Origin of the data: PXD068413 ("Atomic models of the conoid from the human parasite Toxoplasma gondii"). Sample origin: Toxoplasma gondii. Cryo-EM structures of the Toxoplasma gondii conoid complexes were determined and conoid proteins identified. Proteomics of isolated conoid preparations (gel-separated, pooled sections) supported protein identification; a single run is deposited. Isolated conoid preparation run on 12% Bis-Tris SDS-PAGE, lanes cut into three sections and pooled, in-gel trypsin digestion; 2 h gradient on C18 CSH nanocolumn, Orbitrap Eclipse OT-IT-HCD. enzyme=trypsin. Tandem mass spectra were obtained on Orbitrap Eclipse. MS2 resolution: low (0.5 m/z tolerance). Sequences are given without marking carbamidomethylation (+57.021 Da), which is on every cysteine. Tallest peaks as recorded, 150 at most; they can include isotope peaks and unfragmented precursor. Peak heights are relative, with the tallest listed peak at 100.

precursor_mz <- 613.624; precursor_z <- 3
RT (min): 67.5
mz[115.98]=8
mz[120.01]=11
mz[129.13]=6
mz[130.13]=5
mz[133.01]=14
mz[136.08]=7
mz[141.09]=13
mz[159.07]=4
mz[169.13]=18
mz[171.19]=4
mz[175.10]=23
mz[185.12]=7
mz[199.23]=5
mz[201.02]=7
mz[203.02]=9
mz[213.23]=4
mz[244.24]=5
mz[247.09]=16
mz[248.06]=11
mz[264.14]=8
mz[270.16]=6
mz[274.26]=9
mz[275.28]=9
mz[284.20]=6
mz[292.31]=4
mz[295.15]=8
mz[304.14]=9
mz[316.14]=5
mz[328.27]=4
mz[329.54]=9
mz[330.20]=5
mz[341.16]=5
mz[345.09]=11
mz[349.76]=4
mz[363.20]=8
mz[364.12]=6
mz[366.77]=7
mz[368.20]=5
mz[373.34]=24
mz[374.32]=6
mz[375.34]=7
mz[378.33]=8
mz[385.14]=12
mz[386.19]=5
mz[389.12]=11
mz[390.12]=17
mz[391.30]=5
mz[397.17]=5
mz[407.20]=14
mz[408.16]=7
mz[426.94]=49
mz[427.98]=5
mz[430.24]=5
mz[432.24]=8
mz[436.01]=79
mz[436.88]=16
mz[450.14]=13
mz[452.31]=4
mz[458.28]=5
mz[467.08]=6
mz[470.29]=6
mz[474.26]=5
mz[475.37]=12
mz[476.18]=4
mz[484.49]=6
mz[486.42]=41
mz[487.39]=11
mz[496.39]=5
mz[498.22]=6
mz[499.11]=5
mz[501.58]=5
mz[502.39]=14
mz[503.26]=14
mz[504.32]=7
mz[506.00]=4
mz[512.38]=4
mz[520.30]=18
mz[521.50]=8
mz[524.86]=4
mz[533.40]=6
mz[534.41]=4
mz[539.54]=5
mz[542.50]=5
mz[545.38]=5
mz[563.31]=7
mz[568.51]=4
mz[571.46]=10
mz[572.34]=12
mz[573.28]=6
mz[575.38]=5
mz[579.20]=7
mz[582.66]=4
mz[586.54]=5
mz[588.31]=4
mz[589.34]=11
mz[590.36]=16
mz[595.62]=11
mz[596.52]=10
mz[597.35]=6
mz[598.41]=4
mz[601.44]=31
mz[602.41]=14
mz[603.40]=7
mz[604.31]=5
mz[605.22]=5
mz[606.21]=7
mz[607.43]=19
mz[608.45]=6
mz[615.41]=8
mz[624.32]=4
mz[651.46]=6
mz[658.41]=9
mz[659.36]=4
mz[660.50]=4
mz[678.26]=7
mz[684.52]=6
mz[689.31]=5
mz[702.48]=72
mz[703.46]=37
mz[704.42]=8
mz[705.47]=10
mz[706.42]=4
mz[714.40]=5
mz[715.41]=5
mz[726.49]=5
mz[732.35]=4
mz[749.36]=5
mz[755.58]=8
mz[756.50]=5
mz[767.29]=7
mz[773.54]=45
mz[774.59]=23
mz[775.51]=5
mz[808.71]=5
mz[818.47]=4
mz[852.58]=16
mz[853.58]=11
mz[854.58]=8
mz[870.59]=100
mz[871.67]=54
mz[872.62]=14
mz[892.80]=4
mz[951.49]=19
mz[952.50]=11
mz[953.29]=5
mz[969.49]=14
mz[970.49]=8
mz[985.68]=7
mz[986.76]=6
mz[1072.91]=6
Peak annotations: y1 175.10, y2 274.26, y3 373.34, y4 486.42, y5 601.44, y6 702.48, y7 773.54, y8 870.59, y8 2+ 436.01, y9 985.68, b3 407.20, b4 520.30, b5 607.43, b6 767.29, b8 969.49, y6-H2O 684.52, y8-H2O 852.58, y8-H2O 2+ 426.94, b3-H2O 389.12, b4-H2O 502.39, b4-NH3 503.26, b5-H2O 589.34, b5-NH3 590.36, b6-H2O 749.36, imm. Y 136.08, y3 M+1 374.32, y4 M+1 487.39, b4 M+1 521.50, y5 M+1 602.41, b5 M+1 608.45, y6 M+1 703.46, y8 M+1 871.67, b8 M+1 970.49
Likeliest peptide: QYDLSCSDPATDIVVR, probability 99%
PTMs: only the fixed ones | Chemical formula: C77H123N21O29S | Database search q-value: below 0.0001 | Protein: Integral membrane protein, DUF56 family protein, putative (TGME49_315930, A0A125YV30) | Order not shown by the fragments: Q1-D3